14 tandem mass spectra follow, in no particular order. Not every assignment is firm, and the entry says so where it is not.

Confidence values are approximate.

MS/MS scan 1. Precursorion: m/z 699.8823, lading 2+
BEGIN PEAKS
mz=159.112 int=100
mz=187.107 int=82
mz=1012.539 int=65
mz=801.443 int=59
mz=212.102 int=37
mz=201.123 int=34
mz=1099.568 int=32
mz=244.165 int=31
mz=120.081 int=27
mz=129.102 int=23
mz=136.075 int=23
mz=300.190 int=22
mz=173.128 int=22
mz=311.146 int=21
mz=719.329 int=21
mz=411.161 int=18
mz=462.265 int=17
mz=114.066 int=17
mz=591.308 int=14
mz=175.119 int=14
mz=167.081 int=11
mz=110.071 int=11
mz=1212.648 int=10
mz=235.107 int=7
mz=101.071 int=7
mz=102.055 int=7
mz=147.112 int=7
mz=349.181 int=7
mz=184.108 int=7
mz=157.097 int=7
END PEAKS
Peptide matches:
  SVLSPNPLELSSR	confident, 99%
Mods: none; Intensity explained: 70%; Backbone bonds with an ion: 8 of 12; From protein: Biotinidase (Btd, Q5FVF9); Residues: 45-57; Protein's organism: Rattus norvegicus
Fragment annotation: 102.055: Imm-E; 159.112: a2; 173.128: internal LS-CO; 175.119: y1; 184.108: internal PN-CO; 187.107: b2; 201.123: internal LS; 212.102: internal PN; 300.190: b3; 349.181: y3; 462.265: y4; 591.308: y5; 801.443: y7; 1012.539: y9; 1099.568: y10; 1212.648: y11

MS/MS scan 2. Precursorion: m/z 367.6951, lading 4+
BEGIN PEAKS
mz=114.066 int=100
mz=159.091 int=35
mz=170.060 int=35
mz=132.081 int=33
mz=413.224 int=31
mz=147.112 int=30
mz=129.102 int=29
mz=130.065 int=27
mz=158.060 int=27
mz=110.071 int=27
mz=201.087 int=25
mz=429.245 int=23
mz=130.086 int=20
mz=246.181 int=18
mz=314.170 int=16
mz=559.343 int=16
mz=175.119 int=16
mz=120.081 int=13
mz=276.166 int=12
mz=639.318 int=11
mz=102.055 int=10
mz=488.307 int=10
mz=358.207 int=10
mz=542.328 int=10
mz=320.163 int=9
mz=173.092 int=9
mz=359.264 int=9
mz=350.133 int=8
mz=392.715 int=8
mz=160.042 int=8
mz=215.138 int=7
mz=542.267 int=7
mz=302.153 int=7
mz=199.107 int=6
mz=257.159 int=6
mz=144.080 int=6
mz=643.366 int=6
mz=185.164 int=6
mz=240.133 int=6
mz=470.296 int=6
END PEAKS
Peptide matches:
  WKRPFNPEHTR	confident, 99%
Mods: none; Intensity explained: 26%; Backbone bonds with an ion: 6 of 10
Fragment annotation: 102.055: Imm-E; 110.071: Imm-H; 120.081: Imm-F; 159.091: Imm-W; 175.119: y1; 276.166: y2; 320.163: y5^2; 358.207: b5^2; 413.224: y3; 542.267: y4; 639.318: y5

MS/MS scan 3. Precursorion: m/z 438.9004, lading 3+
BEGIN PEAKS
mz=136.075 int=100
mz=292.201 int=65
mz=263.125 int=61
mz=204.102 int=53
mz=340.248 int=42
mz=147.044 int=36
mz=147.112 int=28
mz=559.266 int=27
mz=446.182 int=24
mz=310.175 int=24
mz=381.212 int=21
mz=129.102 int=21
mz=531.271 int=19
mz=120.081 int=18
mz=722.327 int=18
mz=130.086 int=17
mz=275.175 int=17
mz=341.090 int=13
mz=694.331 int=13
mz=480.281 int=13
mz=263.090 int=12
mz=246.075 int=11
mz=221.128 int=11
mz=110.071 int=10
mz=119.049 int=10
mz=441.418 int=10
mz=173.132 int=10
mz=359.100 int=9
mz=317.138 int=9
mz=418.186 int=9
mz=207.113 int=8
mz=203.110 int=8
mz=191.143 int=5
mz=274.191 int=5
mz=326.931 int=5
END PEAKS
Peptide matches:
  C[+57.0215]RELYLVAYK	confident, 99%
Mods: carbamidomethylation on C1; Intensity explained: 45%; Backbone bonds with an ion: 8 of 9
Fragment annotation: 129.102: y1-H2O; 130.086: y1-NH3; 136.075: Imm-Y; 147.112: y1; 310.175: y2; 317.138: b2; 381.212: y3; 418.186: a3; 446.182: b3; 480.281: y4; 531.271: a4; 559.266: b4; 694.331: a5; 722.327: b5

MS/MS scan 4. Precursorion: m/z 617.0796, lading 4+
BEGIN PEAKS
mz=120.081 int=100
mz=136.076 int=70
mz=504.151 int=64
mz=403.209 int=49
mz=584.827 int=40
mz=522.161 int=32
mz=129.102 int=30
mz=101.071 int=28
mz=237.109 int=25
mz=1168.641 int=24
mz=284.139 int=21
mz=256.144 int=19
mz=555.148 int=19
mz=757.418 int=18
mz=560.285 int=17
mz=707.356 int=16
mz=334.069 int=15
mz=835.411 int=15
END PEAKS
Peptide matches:
  KALC[+57.0215]SFQIYSVPWKGTHTLTK	probable, 90%
Mods: carbamidomethylation on C4; Intensity explained: 66%; Backbone bonds with an ion: 5 of 20; From protein: Cystatin-C (Cst3, P14841); Residues: 114-134; Protein's organism: Rattus norvegicus
Fragment annotation: 101.071: Imm-Q; 120.081: Imm-F; 129.102: y1-H2O; 136.076: Imm-Y; 256.144: internal PW-CO; 284.139: internal PW; 560.285: b5; 584.827: y10^2; 707.356: b6; 757.418: y7; 835.411: b7; 1168.641: y10

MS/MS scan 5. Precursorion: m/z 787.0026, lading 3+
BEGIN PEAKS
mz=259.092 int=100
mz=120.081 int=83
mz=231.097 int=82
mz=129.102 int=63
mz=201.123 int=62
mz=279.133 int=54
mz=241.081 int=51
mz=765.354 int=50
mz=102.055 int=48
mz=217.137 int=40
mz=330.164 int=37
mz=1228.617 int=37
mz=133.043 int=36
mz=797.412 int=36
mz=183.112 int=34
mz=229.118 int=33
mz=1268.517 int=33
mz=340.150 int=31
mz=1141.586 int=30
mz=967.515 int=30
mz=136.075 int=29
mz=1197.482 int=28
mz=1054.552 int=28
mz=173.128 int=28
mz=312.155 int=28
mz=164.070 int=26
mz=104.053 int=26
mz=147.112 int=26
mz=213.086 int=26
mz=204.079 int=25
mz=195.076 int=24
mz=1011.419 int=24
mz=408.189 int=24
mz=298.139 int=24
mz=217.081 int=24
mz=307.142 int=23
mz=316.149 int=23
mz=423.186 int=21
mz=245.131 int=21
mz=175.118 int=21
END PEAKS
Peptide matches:
  EEVTDLMLC[+57.0215]AGEMDGGKDTC[+57.0215]K	probable, 90%
Mods: carbamidomethylation on C9 and carbamidomethylation on C20; Intensity explained: 50%; Backbone bonds with an ion: 8 of 20
Fragment annotation: 102.055: a1; 104.053: Imm-M; 129.102: y1-H2O; 133.043: Imm-C(cam); 147.112: y1; 231.097: a2; 241.081: b2-H2O; 259.092: b2; 298.139: internal VTD-H2O; 307.142: y2; 316.149: internal VTD; 330.164: a3; 340.150: b3-H2O; 408.189: y3; 765.354: y7; 1011.419: y9; 1197.482: y11; 1268.517: y12

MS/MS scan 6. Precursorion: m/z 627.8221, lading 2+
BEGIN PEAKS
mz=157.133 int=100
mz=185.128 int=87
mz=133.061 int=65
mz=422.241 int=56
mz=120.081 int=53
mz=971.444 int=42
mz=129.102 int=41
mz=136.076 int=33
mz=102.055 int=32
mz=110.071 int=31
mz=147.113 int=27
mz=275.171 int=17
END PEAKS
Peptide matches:
  LAVGSEFEFGAK	probable, 90%
Mods: none; Intensity explained: 78%; Backbone bonds with an ion: 5 of 11
Fragment annotation: 102.055: Imm-E; 120.081: Imm-F; 129.102: y1-H2O; 147.113: y1; 157.133: a2; 185.128: b2; 275.171: y3; 422.241: y4; 971.444: y9

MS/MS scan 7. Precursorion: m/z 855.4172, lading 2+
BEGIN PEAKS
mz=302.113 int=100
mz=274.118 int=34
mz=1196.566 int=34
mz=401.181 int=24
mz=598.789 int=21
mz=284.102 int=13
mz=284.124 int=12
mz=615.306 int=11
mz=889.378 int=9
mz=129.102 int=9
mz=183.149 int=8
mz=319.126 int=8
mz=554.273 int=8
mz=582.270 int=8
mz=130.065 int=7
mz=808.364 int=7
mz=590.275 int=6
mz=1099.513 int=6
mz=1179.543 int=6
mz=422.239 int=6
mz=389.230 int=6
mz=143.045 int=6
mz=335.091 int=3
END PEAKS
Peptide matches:
  DWVIPPINC[+57.0215]PENQK	probable, 90%
Mods: carbamidomethylation on C9; Intensity explained: 81%; Backbone bonds with an ion: 6 of 13; From protein: Cadherin-1 (Cdh1, Q9R0T4); Residues: 159-172; Protein's organism: Rattus norvegicus
Fragment annotation: 129.102: y1-H2O; 274.118: a2; 284.102: b2-H2O; 302.113: b2; 401.181: b3; 422.239: internal PPIN; 582.270: internal PPINC[+57.0215]; 590.275: y10-NH3^2; 598.789: y10^2; 615.306: y5; 889.378: y7; 1099.513: y9; 1179.543: y10-NH3; 1196.566: y10

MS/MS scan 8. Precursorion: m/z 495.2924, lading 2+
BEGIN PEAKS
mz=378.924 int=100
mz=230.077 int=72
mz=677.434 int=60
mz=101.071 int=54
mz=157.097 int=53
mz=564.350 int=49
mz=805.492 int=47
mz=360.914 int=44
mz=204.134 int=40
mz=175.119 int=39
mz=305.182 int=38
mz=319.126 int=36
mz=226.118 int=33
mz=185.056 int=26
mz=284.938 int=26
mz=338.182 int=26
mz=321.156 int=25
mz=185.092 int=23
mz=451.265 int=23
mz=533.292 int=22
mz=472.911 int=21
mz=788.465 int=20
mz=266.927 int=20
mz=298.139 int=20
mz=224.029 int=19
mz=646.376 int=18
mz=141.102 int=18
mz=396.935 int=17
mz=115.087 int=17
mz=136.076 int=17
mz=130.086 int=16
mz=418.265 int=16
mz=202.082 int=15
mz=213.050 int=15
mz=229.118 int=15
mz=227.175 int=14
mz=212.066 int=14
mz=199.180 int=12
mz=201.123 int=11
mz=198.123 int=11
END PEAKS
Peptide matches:
  SPQLLIYR	possible, 50%
  SPQILIYR	possible, 50%
Fragment annotation, assuming the first: 101.071: Imm-Q; 136.076: Imm-Y; 157.097: a2; 175.119: y1; 185.092: b2; 321.156: y2-NH3; 338.182: y2; 451.265: y3; 564.350: y4; 677.434: y5; 788.465: y6-NH3; 805.492: y6

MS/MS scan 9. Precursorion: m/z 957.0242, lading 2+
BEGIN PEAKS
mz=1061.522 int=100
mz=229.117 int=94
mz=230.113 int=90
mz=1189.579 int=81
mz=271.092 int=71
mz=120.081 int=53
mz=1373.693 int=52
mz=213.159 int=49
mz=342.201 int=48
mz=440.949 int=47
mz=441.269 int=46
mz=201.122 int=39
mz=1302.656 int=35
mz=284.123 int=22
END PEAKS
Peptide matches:
  EVLVVALGAPALMTC[+57.0215]VNR	probable, 90%
Mods: carbamidomethylation on C15; Intensity explained: 66%; Backbone bonds with an ion: 7 of 17; From protein: Matrix remodeling-associated protein 8 (Mxra8, Q5XI43); Residues: 171-188; Protein's organism: Rattus norvegicus
Fragment annotation: 201.122: a2; 213.159: internal VL; 229.117: b2; 342.201: b3; 441.269: b4; 1061.522: y9; 1189.579: y11; 1302.656: y12; 1373.693: y13

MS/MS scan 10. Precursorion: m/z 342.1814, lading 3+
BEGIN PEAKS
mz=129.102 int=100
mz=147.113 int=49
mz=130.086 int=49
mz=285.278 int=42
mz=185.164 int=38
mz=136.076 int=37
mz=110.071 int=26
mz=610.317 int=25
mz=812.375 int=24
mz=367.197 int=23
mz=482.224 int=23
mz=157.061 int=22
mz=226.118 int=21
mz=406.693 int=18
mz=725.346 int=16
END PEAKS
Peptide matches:
  IVSDKDGYK	confident, 99%
Mods: none; Intensity explained: 79%; Backbone bonds with an ion: 6 of 8; From protein: Dipeptidyl peptidase 4 (Dpp4, P14740); Residues: 372-380; Protein's organism: Rattus norvegicus
Fragment annotation: 129.102: y1-H2O; 130.086: y1-NH3; 136.076: Imm-Y; 147.113: y1; 185.164: a2; 367.197: y3; 406.693: y7^2; 482.224: y4; 610.317: y5; 725.346: y6; 812.375: y7

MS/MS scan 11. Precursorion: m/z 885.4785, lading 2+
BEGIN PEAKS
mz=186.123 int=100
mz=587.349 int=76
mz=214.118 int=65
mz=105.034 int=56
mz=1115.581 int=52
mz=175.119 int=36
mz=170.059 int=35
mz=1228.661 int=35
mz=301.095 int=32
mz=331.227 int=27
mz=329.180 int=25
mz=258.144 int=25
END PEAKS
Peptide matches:
  NVSGLAINWIDGEILR	probable, 90%
Mods: none; Intensity explained: 74%; Backbone bonds with an ion: 5 of 15; From protein: Pro-epidermal growth factor (Egf, P07522); Residues: 118-133; Protein's organism: Rattus norvegicus
Fragment annotation: 175.119: y1; 186.123: a2; 214.118: b2; 258.144: internal SGL; 329.180: internal SGLA; 587.349: y5; 1115.581: y9; 1228.661: y10

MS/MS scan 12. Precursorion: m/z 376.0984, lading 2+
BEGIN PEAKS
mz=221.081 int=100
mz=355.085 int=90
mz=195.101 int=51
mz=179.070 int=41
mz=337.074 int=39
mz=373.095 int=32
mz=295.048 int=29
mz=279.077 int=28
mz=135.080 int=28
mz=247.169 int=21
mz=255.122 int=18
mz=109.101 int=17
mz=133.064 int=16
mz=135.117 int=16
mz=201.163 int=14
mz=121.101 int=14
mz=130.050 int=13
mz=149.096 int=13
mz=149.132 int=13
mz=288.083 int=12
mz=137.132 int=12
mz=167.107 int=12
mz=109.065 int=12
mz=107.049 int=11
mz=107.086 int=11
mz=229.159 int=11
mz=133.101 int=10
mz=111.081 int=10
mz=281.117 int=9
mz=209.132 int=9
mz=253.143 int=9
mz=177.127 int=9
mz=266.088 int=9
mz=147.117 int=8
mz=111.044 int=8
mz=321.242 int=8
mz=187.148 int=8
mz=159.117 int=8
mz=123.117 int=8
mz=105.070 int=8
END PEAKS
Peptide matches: no peptide assigned

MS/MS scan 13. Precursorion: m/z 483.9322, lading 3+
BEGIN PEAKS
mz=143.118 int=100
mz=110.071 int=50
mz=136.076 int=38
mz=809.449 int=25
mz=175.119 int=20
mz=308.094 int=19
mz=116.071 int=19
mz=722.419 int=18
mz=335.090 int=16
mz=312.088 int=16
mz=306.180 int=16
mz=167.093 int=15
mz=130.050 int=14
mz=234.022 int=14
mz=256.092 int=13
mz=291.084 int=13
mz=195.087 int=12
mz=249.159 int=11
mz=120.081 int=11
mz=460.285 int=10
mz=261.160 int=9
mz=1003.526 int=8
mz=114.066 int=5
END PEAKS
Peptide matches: none found

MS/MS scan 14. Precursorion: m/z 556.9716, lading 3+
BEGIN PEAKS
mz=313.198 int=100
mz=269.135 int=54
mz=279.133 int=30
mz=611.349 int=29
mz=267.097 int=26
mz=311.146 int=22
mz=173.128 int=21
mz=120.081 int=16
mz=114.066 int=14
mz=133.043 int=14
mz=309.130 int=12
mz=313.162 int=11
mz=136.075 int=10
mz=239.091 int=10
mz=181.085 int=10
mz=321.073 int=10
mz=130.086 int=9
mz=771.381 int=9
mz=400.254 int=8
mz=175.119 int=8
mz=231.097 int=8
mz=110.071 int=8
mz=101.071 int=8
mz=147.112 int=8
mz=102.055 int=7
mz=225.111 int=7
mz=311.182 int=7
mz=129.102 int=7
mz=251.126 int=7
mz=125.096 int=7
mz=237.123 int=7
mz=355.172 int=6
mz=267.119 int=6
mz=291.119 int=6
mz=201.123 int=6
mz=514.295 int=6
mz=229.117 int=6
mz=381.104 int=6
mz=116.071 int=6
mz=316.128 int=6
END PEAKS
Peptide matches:
  TVTEALGILC[+57.0215]PNGPVK	probable, 90%
Mods: carbamidomethylation on C10; Intensity explained: 22%; Backbone bonds with an ion: 6 of 15; From protein: Beta-galactosidase (Glb1, A6I3N5); Residues: 385-400; Protein's organism: Rattus norvegicus
Fragment annotation: 102.055: Imm-E; 129.102: y1-H2O; 130.086: y1-NH3; 133.043: Imm-C(cam); 147.112: y1; 173.128: a2; 201.123: b2; 400.254: y4; 514.295: y5; 611.349: y6; 771.381: y7

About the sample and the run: Sample from Rattus norvegicus. The peptides result from digestion with trypsin.